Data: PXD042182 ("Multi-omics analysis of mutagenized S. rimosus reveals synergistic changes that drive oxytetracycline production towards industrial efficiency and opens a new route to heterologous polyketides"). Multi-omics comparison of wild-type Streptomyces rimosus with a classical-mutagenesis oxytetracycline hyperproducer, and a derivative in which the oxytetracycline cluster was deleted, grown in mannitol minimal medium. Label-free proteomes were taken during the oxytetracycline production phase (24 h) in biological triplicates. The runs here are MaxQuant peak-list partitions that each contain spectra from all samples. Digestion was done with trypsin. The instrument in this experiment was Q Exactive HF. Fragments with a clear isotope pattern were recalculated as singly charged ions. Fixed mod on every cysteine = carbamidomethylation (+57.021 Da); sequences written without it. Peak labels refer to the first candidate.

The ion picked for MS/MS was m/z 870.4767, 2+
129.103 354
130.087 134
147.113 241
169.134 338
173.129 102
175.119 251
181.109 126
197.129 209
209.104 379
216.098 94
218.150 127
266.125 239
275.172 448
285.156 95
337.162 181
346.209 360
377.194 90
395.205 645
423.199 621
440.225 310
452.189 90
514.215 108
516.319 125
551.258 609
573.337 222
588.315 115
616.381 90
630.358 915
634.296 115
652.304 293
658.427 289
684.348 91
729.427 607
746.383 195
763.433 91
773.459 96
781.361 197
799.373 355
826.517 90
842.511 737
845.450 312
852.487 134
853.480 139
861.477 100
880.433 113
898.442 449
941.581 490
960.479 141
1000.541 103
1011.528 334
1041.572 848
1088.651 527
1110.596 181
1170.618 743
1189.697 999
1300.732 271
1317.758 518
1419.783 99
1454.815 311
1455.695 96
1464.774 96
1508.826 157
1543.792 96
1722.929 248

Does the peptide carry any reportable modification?
No, there is none to report.

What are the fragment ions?
y(1) 147.113; y(2) 218.150; y(3) 275.172; y(4) 346.209; y(6) 516.319; y(7) 573.337; y(8) 630.358; y(9) 729.427; y(10) 842.511; y(11) 941.581; y(12) 1088.651; y(13) 1189.697; y(14) 1317.758; y(15) 1454.815; y(16)++ 763.433; b(4) 423.199; b(5) 551.258; b(6) 652.304; b(7) 799.373; b(8) 898.442; b(9) 1011.528; b(10) 1110.596; y(1)-H2O 129.103; y(1)-NH3 130.087; y(14)-NH3 1300.732; y(16)-NH3 1508.826; b(6)-H2O 634.296; b(7)-H2O 781.361; b(8)-H2O 880.433; a(4) 395.205; prec-H2O++ 861.477; int(AH-CO) 181.109; int(AH) 209.104; int(HQ) 266.125; int(GGGL) 285.156; int(AHQ) 337.162; int(DAHQ) 452.189

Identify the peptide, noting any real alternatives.
- VDAHQTFVIVGGGLAGAK, probability 99%

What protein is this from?
Rhodocoxin reductase (thcD1, A0ABY3Z934), residues 2 to 19.